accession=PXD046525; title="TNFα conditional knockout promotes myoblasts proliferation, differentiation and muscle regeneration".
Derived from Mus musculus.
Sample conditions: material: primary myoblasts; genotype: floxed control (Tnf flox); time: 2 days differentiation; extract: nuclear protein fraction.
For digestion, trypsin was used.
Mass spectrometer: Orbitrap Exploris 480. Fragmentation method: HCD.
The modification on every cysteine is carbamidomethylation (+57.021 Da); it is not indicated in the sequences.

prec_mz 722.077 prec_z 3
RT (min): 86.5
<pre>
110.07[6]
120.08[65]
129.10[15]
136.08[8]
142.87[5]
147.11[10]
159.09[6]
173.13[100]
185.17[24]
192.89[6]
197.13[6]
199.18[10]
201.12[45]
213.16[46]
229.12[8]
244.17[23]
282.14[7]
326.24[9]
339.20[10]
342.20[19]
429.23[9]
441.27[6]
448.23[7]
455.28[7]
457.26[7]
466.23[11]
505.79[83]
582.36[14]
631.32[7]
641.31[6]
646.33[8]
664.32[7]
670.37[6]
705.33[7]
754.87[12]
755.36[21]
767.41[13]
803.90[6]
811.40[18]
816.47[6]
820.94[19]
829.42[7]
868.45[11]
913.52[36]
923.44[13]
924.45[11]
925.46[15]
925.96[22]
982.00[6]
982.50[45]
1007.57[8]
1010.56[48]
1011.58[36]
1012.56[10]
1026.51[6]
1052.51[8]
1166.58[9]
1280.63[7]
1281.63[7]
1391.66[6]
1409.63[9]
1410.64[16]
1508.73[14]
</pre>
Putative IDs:
- VLLPTPPSTTFPPSFPLQPK [secure]
Theoretical neutral mass: 2163.1980 Da
Matched intensity: 41%
Bond coverage: 10 of 19
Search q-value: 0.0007
Species: Mus musculus
Neutral mass: 2163.209 Da
Residues whose order the peaks leave open: V1-L2, P4-T5, P6-T10, S14-F15, P16-Q18
Marked peaks: 147.11 = y1; 244.17 = y2; 582.36 = y5; 816.47 = y7; 913.52 = y8; 457.26 = y8++; 1010.56 = y9; 505.79 = y9++; 820.94 = y15++; 213.16 = b2; 326.24 = b3; 1007.57 = b10; 129.10 = y1-H2O; 185.17 = a2; 282.14 = internal PPS; 339.20 = internal PLQ; 120.08 = Imm-F